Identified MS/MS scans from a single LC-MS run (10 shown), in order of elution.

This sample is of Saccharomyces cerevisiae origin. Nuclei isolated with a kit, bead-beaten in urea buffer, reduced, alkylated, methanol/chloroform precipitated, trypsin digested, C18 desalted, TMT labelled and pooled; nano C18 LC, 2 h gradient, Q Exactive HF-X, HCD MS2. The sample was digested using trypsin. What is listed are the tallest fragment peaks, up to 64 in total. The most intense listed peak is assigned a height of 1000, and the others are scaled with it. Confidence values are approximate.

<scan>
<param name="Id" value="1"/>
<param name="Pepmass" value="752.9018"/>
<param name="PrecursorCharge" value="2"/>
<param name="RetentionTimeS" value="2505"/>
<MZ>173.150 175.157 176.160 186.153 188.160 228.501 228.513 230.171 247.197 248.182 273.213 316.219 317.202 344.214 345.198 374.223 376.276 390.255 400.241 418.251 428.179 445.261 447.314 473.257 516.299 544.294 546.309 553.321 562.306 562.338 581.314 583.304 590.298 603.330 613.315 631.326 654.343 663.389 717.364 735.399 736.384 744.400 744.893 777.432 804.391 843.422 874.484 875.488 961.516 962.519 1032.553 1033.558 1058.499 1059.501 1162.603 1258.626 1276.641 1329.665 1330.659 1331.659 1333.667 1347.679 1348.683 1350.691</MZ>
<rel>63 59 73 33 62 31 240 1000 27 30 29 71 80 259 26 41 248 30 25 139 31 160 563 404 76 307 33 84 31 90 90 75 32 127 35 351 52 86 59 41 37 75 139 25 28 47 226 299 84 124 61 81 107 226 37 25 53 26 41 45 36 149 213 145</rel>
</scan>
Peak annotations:
intact tag 230.171
a1 316.219
b1 344.214
y1 376.276
int PNTD 428.179
a2 445.261
y2 447.314
b2 473.257
a3 516.299
b3 544.294
y3 562.338
a4 603.330
b4-H2O 613.315
b4 631.326
y4 663.389
y5 777.432
y6 874.484
y7 961.516
y8 1032.553
b8 1058.499
Candidate: (tmt)-NEASPNTDAK(tmt) - confident, 99%
Elemental formula: C57[13C]8H107N15[15N]2O23 | Theoretical neutral mass: 1503.7935 Da | Error: -2.9 ppm | Protein: ATP-dependent 6-phosphofructokinase subunit alpha (PFK1, P16861) | Position in protein: 892-901 | Precursor neutral mass: 1503.789 Da | Order not fixed by the main ion series: none

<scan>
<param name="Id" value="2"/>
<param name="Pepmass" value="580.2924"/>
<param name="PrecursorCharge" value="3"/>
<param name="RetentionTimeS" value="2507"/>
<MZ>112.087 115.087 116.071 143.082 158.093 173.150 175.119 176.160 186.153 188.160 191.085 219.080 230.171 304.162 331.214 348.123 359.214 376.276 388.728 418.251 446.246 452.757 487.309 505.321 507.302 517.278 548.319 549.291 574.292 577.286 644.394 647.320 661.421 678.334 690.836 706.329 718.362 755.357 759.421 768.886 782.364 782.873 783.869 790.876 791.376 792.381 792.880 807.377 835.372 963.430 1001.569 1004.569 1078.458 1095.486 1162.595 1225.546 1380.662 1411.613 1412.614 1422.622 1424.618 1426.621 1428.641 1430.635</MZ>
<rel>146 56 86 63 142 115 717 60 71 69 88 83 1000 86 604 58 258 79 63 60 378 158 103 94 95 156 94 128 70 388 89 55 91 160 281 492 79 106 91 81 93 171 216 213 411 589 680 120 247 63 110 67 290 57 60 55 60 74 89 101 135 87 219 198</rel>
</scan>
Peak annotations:
imm(R-NH3) 112.087
y1-NH3 158.093
y1 175.119
int SM-CO 191.085
int SM 219.080
intact tag 230.171
y2 304.162
y3²⁺ 331.214
int SME 348.123
b1 359.214
y4²⁺ 388.728
a2 418.251
b2 446.246
y5²⁺ 452.757
int K(tmt)E 487.309
y6²⁺ 517.278
a3 549.291
p-H2O³⁺ 574.292
b3 577.286
y3-NH3 644.394
y8²⁺ 647.320
y3 661.421
a4 678.334
y9²⁺ 690.836
b4 706.329
b8²⁺ 718.362
y4-NH3 759.421
a5 807.377
b5 835.372
b6 963.430
b7 1078.458
y7 1162.595
y9 1380.662
Candidate: (tmt)-ESMEEQDK(tmt)ER - confident, 99%
Elemental formula: C65[13C]8H121N17[15N]2O27S | Theoretical neutral mass: 1737.8609 Da | Error: -3.2 ppm | Protein: Nucleolar complex protein 2 (NOC2, P39744) | Position in protein: 676-685 | Precursor neutral mass: 1737.855 Da | Order not fixed by the main ion series: none

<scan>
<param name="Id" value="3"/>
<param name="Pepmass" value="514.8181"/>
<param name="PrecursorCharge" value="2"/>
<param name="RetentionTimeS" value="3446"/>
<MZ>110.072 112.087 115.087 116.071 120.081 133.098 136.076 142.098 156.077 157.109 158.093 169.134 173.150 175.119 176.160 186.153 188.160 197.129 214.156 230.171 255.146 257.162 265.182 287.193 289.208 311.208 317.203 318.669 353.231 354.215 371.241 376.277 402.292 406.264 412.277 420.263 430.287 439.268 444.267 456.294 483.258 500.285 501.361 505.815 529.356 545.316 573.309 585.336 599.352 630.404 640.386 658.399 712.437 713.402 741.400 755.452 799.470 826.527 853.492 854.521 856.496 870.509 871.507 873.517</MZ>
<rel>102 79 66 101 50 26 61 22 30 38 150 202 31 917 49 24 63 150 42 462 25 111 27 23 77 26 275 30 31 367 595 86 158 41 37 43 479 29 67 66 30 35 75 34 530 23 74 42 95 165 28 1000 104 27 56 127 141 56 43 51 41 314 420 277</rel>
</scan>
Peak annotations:
imm(R-NH3) 112.087
y1-H2O 157.109
y1-NH3 158.093
int PV-CO 169.134
y1 175.119
int PV 197.129
intact tag 230.171
y2-NH3 257.162
a1 289.208
b1 317.203
y3-H2O 353.231
y3-NH3 354.215
y3 371.241
a2 402.292
b2-H2O 412.277
b2 430.287
y4-NH3 483.258
y4 500.285
a3 501.361
p-H2O²⁺ 505.815
b3 529.356
y5 599.352
a4 630.404
b4-H2O 640.386
b4 658.399
y6 712.437
b5 755.452
a6 826.527
b6 854.521
Candidate: (tmt)-SIVEPVR - confident, 99%
Elemental formula: C43[13C]4H82N11[15N]O13 | Theoretical neutral mass: 1027.6229 Da | Error: -1.2 ppm | Precursor neutral mass: 1027.622 Da | Order not fixed by the main ion series: none

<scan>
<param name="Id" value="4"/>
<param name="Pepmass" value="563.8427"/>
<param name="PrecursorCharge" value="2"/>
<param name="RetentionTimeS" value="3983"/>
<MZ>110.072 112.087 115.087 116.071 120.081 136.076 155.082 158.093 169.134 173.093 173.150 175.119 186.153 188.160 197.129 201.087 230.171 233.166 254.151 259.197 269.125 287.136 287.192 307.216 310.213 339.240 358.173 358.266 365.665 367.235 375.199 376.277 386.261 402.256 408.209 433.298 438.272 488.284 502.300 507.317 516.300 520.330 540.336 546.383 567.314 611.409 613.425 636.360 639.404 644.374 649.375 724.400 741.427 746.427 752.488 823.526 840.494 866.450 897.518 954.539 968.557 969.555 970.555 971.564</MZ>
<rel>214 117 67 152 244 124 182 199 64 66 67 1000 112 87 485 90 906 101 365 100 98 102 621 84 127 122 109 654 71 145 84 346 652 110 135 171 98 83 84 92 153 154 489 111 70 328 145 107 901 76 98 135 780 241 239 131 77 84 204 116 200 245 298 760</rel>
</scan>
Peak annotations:
imm(R-NH3) 112.087
int PG 155.082
y1-NH3 158.093
int VP-CO 169.134
int AE-CO 173.093
y1 175.119
int VP 197.129
int AE 201.087
intact tag 230.171
int VPG 254.151
a1 259.197
y2-NH3 287.136
b1 287.192
y3-NH3 358.173
a2 358.266
int PGVI 367.235
y3 375.199
b2 386.261
int PGVIA 438.272
y4 488.284
b4 540.336
int PGVIAE 567.314
a5 611.409
b5 639.404
y6 644.374
y7-NH3 724.400
y7 741.427
b6 752.488
b7 823.526
y8 840.494
Candidate: (tmt)-GVPGVIAER - confident, 99%
Elemental formula: C47[13C]4H88N13[15N]O14 | Theoretical neutral mass: 1125.6709 Da | Error: -0.0 ppm | Protein: S-adenosyl-L-methionine-dependent tRNA 4-demethylwyosine synthase (TYW1, Q08960) | Position in protein: 525-533 | Precursor neutral mass: 1125.671 Da | Order not fixed by the main ion series: none

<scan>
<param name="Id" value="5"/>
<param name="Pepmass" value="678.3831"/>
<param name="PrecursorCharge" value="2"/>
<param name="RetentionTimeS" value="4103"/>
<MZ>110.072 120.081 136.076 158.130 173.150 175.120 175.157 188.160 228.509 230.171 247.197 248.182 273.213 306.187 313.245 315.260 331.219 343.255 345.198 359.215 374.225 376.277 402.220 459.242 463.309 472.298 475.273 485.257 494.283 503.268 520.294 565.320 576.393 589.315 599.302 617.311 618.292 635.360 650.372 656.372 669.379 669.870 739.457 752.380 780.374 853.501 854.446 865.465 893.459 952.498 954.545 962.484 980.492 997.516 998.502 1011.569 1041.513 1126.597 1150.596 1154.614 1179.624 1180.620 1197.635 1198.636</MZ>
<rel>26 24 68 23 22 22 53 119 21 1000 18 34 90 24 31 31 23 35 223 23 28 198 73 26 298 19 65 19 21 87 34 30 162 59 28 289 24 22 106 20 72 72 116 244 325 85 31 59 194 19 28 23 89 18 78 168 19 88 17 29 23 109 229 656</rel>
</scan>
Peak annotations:
imm(Y) 136.076
intact tag 230.171
b1 345.198
a2 374.225
y1 376.277
b2 402.220
y2 463.309
a3 475.273
b3-H2O 485.257
b3 503.268
y3 576.393
a4 589.315
b4-H2O 599.302
b4 617.311
p-H2O²⁺ 669.379
p-NH3²⁺ 669.870
y4 739.457
a5 752.380
b5 780.374
y5 853.501
a6 865.465
b6 893.459
a7 952.498
y6 954.545
b7-H2O 962.484
b7 980.492
y7 1011.569
Candidate: (tmt)-DGTNYLSK(tmt) - confident, 99%
Elemental formula: C54[13C]8H100N12[15N]2O19 | Theoretical neutral mass: 1354.7498 Da | Error: +1.3 ppm | Precursor neutral mass: 1354.752 Da | Order not fixed by the main ion series: none

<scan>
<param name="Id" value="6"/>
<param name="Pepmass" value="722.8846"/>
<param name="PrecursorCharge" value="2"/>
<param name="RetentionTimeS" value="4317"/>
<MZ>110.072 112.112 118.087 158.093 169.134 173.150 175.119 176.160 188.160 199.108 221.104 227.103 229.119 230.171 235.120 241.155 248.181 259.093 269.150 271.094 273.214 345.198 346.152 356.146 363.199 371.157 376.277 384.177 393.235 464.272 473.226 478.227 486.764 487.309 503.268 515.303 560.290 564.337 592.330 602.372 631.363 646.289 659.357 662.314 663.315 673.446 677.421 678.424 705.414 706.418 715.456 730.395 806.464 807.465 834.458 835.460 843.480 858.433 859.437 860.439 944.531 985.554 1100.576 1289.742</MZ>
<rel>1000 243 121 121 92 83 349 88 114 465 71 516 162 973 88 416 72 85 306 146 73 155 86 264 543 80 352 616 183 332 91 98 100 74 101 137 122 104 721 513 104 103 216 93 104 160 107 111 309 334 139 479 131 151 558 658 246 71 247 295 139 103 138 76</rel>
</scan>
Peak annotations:
y1-NH3 158.093
y1 175.119
intact tag 230.171
b1 345.198
y3 363.199
a3 487.309
b3 515.303
y10 1100.576
Candidate: (tmt)-DGLPNLNESTR - fairly confident, 90%
Elemental formula: C57[13C]4H102N17[15N]O22 | Theoretical neutral mass: 1443.7521 Da | Error: +1.8 ppm | Protein: tRNA (32-2'-O)-methyltransferase regulator TRM732 (TRM732, Q03496) | Position in protein: 54-64 | Precursor neutral mass: 1443.755 Da | Order not fixed by the main ion series: G2-L3, P4-E8, S9-T10

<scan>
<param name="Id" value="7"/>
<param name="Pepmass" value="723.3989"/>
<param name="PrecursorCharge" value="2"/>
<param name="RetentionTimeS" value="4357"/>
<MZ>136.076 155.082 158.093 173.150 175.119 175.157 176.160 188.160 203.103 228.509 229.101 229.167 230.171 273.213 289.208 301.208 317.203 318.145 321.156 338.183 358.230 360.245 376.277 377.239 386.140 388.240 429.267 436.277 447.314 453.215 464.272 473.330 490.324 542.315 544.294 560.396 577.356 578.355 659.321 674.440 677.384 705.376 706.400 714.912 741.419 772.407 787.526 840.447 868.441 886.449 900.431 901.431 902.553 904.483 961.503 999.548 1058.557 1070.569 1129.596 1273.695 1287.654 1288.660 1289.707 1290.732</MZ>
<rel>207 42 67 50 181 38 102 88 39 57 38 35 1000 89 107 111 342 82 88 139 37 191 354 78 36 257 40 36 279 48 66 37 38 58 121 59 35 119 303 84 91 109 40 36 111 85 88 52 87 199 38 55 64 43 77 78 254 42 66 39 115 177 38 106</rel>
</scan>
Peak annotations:
imm(Y) 136.076
intact tag 230.171
a1 289.208
b1 317.203
int PGY 318.145
a2 360.245
y1 376.277
b2 388.240
y2 447.314
b4 542.315
y3 578.355
a5 677.384
b5 705.376
y4 741.419
a6 840.447
b6 868.441
y5 904.483
y6 961.503
y7 1058.557
y8 1129.596
Candidate: (tmt)-SAPGYYMAK(tmt) - confident, 99%
Elemental formula: C61[13C]8H106N12[15N]2O17S | Theoretical neutral mass: 1444.7790 Da | Error: +2.9 ppm | Protein: Glycogen phosphorylase (GPH1, P06738) | Position in protein: 680-688 | Precursor neutral mass: 1444.783 Da | Order not fixed by the main ion series: none

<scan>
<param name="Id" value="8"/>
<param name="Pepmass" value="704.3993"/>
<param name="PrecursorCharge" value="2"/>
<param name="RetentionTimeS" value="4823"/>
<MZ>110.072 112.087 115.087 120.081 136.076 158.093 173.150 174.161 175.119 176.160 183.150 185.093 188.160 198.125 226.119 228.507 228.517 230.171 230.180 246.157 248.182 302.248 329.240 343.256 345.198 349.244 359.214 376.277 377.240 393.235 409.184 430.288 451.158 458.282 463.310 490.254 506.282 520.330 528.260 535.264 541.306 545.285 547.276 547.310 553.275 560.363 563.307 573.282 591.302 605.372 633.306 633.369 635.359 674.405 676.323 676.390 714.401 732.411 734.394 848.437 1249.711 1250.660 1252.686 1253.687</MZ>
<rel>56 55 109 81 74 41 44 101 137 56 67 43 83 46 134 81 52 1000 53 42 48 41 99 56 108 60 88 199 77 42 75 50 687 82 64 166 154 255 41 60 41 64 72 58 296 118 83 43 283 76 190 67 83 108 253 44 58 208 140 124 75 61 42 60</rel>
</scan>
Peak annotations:
imm(F) 120.081
intact tag 230.171
a1 349.244
y1 376.277
b1 377.240
y2 463.310
b2 506.282
y3 560.363
y4 674.405
b4 734.394
b5 848.437
Candidate: (tmt)-FEIDNPSK(tmt) - confident, 99%
Elemental formula: C58[13C]8H104N12[15N]2O19 | Theoretical neutral mass: 1406.7811 Da | Error: +2.1 ppm | Protein: Uncharacterized protein YOL098C (YOL098C, Q12496) | Position in protein: 510-517 | Precursor neutral mass: 1406.784 Da | Order not fixed by the main ion series: I3-D4

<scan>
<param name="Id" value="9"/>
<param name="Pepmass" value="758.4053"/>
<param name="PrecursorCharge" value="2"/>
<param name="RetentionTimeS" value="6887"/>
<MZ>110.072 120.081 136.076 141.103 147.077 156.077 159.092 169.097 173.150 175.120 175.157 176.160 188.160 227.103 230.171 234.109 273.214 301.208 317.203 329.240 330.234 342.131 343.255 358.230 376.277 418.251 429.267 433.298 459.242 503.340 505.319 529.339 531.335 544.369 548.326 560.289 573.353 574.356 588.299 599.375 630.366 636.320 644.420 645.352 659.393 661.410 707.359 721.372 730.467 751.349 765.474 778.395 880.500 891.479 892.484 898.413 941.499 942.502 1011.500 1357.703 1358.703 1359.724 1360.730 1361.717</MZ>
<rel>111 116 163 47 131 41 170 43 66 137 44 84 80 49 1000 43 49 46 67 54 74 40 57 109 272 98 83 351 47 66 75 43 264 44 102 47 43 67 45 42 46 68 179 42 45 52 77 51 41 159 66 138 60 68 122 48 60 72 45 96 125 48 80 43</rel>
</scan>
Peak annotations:
imm(F) 120.081
imm(Y) 136.076
intact tag 230.171
a1 330.234
b1 358.230
y1 376.277
y2 505.319
b3 636.320
b4 751.349
y4 765.474
y5 880.500
b5 898.413
b6 1011.500
Candidate: (tmt)-QYDDFLEK(tmt) - confident, 99%
Elemental formula: C64[13C]8H108N12[15N]2O21 | Theoretical neutral mass: 1514.8023 Da | Error: -4.1 ppm | Protein: NAD-dependent malic enzyme, mitochondrial (MAE1, P36013) | Position in protein: 306-313 | Precursor neutral mass: 1514.796 Da | Order not fixed by the main ion series: Y2-D3

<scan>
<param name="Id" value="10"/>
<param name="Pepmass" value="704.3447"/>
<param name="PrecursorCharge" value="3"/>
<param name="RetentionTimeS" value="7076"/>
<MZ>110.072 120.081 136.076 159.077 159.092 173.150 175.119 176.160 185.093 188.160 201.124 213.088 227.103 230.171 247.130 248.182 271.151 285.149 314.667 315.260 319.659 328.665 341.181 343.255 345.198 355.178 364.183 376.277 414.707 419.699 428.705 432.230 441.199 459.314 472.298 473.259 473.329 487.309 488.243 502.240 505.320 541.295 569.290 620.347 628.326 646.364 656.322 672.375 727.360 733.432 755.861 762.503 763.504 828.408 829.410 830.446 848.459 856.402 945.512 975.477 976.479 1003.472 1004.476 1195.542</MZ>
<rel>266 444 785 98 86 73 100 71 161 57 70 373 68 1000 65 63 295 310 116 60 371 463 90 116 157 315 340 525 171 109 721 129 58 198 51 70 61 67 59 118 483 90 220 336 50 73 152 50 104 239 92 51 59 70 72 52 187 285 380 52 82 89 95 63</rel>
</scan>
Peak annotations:
imm(H) 110.072
imm(F) 120.081
imm(Y) 136.076
int SA 159.077
int PD-CO 185.093
int PD 213.088
intact tag 230.171
b3²⁺ 285.149
b4-H2O²⁺ 319.659
b4²⁺ 328.665
b1 345.198
b5-H2O²⁺ 355.178
b5²⁺ 364.183
y1 376.277
b6-H2O²⁺ 419.699
b6²⁺ 428.705
b2 432.230
int PDID 441.199
y6²⁺ 473.259
y2-H2O 487.309
b7²⁺ 502.240
y2 505.320
a3 541.295
b3 569.290
y3 620.347
y8²⁺ 628.326
b4 656.322
b5 727.360
y4 733.432
a6 828.408
a6 iso1 829.410
y5-H2O 830.446
y5 848.459
b6 856.402
y6 945.512
a7 975.477
b7 1003.472
b7 iso1 1004.476
Candidate: (tmt)-DSHSAEFYPDIDEK(tmt) - confident, 99%
Elemental formula: C88[13C]8H141N19[15N]2O32 | Theoretical neutral mass: 2110.0261 Da | Error: -6.5 ppm | Protein: CTP synthase 1 (URA7, P28274) | Position in protein: 423-436 | Precursor neutral mass: 2110.012 Da | Order not fixed by the main ion series: none